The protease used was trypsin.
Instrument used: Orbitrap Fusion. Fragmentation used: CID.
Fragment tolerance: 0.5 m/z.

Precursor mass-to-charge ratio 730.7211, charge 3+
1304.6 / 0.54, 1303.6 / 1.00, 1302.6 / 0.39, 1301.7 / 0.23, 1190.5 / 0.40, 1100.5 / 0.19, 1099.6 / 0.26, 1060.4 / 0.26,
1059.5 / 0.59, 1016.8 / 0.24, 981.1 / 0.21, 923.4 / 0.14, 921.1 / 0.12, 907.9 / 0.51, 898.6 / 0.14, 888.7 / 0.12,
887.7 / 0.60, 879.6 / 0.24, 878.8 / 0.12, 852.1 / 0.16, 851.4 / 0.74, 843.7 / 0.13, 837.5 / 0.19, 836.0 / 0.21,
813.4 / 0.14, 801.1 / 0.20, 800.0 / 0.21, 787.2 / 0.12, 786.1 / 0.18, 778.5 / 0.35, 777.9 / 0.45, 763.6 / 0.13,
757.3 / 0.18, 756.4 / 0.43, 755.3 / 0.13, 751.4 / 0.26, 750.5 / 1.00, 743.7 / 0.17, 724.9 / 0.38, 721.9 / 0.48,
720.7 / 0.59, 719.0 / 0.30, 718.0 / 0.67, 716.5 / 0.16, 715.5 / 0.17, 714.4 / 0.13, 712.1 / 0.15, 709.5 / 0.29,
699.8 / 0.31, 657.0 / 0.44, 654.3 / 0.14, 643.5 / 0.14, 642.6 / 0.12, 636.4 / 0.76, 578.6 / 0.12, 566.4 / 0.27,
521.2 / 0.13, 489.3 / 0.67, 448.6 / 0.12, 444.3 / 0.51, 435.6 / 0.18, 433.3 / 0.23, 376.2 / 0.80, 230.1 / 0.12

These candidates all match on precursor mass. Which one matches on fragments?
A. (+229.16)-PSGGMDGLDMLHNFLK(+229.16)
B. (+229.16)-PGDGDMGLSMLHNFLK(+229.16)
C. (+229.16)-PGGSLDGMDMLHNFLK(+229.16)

Selected: C, (+229.16)-PGGSLDGMDMLHNFLK(+229.16). Totals of matched b and y ions: 15 for A, 14 for B and 17 for C.

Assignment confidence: firm, 99%
Matched peaks: {"376.2": "y1", "444.3": "y5^2+", "489.3": "y2", "521.2": "b9-H2O^2+", "566.4": "y7^2+", "636.4": "y3", "643.5": "b11-H2O^2+", "718.0": "y10^2+", "720.7": "b12^2+", "724.9": "precursor-H2O^3+", "750.5": "y4", "751.4": "y4 M+1", "756.4": "b6", "757.3": "b6 M+1", "777.9": "b13^2+", "813.4": "b7", "851.4": "b14^2+", "887.7": "y5", "888.7": "y5 M+1", "907.9": "b15^2+", "923.4": "y15-H2O^2+", "1059.5": "b9", "1060.4": "b9 M+1", "1190.5": "b10", "1303.6": "b11", "1304.6": "b11 M+1"}